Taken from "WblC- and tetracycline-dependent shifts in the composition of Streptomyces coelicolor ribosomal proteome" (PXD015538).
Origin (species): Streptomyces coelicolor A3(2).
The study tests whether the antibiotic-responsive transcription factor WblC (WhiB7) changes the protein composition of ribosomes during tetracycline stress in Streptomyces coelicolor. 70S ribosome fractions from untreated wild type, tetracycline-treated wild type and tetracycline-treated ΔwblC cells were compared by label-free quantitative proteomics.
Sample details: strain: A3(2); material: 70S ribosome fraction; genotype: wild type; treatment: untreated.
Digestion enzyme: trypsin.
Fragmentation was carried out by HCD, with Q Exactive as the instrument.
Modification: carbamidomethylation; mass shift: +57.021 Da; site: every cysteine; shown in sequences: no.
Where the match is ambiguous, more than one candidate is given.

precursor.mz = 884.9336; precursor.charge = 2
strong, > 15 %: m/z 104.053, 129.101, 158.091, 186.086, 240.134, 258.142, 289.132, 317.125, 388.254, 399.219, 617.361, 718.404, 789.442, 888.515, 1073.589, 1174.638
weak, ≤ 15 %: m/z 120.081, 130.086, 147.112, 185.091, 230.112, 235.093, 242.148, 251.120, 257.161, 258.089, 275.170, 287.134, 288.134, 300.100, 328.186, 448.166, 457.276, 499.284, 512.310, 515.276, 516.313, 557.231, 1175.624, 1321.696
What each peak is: y1 +K 147.11, y2 +Q 275.17, y3 +L 388.25, y4 +Q 516.31, y5 +T 617.36, y6 +T 718.40, y7 +A 789.44, y8 +V 888.52, y10 +GQ 1073.59, y11 +T 1174.64, y12 +F 1321.70, b2 +NA 186.09, b3 +M 317.13, b4 +M 448.17, y1-H2O 129.10, y1-NH3 130.09, y2-H2O 257.16, y2-NH3 258.14, y4-NH3 499.28, b3-NH3 300.10, a2 158.09, a3 289.13, int. TQ 230.11, int. QL 242.15, int. TGQ 287.13, M immonium 104.05, F immonium 120.08
Leading candidate: NAMMFTGQVATTQLQK
Chance of being right: 99%
Molecular formula: C75H125N21O24S2; Error: -6.9 ppm; Matched intensity: 83%; Bond coverage: 13 of 15; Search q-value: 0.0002; Protein match: BldKB, putative ABC transport system lipoprotein (bldKB, Q93IU2); Taxon: Streptomyces coelicolor; Neutral mass: 1767.853 Da; Order not shown by the fragments: N1-A2, G7-Q8